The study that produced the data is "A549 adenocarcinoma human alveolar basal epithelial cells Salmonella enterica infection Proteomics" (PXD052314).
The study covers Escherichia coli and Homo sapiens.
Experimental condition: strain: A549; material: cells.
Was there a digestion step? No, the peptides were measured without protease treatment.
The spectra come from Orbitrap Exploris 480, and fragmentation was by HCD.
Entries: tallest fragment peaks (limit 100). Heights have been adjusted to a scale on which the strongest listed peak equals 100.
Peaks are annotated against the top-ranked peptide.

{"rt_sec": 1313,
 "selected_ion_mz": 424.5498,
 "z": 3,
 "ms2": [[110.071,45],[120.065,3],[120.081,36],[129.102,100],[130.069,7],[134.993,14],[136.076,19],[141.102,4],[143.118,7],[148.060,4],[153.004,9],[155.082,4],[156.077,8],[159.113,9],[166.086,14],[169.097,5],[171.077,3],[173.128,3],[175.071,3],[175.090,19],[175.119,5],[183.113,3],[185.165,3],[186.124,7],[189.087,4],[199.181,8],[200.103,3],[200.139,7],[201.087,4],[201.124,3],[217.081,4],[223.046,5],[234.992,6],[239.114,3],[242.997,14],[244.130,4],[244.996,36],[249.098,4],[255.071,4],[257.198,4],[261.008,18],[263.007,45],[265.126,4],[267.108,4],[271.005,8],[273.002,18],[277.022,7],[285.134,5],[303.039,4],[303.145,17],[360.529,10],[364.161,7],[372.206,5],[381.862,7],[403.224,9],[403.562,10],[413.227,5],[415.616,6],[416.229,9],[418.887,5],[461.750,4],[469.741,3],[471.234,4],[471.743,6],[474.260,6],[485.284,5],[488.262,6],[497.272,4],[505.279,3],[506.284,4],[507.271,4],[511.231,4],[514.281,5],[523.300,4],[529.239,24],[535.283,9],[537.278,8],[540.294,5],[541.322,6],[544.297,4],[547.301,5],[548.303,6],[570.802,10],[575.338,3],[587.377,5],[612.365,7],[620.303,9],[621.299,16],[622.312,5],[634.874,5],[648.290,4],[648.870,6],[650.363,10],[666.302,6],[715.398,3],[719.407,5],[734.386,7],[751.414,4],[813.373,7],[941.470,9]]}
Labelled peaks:
y1 +F	166.086
y2 +H	303.145
y4 +PE	529.239
y4^2+	265.126
y5 +H	666.302
y6 +F	813.373
y7 +K	941.470
y7^2+	471.234
y8^2+ +K	535.283
y9^2+ +A	570.802
b6^2+	372.206
y2-H2O	285.134
y4-H2O	511.231
y5-H2O	648.290
a2	175.090
internal HPE	364.161
internal KKFH	541.322
immonium H	110.071
immonium F	120.081
Possible identities:
  MAKKFHPEHF (99%)
Modified residues: none
Theoretical neutral mass: 1270.6281 Da
Mass error: -0.4 ppm
Matched intensity: 26%
Bonds covered: 8 of 9
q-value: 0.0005
Protein: Paxillin (PXN, P49023)
Measured neutral mass: 1270.628 Da